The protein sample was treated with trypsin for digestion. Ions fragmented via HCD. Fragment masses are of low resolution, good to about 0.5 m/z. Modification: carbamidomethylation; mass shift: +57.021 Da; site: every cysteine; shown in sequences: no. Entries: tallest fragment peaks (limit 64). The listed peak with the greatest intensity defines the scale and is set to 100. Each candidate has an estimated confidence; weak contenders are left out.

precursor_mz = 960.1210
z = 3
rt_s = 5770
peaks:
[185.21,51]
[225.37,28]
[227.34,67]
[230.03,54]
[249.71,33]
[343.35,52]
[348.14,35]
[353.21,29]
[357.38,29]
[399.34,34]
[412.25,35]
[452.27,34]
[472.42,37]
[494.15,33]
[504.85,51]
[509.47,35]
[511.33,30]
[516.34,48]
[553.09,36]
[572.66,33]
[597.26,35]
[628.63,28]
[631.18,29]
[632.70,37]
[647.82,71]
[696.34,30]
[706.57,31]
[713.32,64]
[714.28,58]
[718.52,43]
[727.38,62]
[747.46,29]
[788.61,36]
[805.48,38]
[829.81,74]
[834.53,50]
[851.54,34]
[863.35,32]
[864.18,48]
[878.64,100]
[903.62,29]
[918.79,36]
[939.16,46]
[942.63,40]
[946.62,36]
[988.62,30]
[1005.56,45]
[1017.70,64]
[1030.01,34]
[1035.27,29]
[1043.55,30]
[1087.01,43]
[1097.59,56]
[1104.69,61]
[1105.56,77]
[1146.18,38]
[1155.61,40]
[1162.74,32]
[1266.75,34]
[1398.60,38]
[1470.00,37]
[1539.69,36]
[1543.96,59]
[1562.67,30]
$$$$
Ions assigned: no ion series assigned
Sequences that fit: unidentified